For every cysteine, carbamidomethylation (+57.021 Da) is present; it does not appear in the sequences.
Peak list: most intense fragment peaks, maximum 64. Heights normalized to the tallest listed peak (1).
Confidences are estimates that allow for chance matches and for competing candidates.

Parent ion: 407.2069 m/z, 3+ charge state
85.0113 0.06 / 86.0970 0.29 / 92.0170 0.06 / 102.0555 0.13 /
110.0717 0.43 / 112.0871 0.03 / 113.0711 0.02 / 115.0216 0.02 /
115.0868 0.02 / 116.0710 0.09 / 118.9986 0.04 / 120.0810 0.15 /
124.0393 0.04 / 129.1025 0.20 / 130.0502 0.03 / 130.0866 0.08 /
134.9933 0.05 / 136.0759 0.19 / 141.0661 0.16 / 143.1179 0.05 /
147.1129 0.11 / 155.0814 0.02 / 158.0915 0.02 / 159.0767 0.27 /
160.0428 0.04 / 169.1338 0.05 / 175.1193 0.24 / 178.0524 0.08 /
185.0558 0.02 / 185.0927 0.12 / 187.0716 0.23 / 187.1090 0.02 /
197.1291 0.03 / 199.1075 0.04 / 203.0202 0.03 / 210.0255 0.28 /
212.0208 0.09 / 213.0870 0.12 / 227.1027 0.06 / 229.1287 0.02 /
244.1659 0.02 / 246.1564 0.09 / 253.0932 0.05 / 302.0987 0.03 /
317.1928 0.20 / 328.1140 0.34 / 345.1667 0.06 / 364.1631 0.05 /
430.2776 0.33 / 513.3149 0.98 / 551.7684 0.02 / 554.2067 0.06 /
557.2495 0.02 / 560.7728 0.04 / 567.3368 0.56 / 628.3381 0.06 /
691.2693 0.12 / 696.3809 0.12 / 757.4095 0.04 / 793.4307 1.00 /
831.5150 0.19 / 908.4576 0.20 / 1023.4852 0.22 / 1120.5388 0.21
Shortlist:
1. VPDDPEHLAAR (prob. 99%)
Intensity explained: 57%
Taxon: Homo sapiens
Precursor neutral mass: 1218.599 Da
Fragment assignments:
* 175.12 = y1
* 246.16 = y2
* 317.19 = y3
* 430.28 = y4
* 567.34 = y5
* 696.38 = y6
* 793.43 = y7
* 908.46 = y8
* 1023.49 = y9
* 1120.54 = y10
* 560.77 = y10 2+
* 197.13 = b2
* 158.09 = y1-NH3
* 229.13 = y2-NH3
* 551.77 = y10-H2O 2+
* 169.13 = a2
* 185.09 = internal PD-CO
* 199.11 = internal PE-CO
* 213.09 = internal PD
* 227.10 = internal PE
* 328.11 = internal PDD
* 364.16 = internal PEH
* 554.21 = internal PDDPE
* 691.27 = internal PDDPEH
* 86.10 = imm L/I
* 102.06 = imm E
* 110.07 = imm H
* 112.09 = imm R-NH3

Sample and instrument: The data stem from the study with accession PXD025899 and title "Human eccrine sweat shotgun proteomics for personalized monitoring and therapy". Sample organism: Homo sapiens. Cleavage enzyme: trypsin. Acquisition instrument: Q Exactive Plus. Peaks come from MaxQuant's processed lists, in which most multiply charged fragments are given as 1+.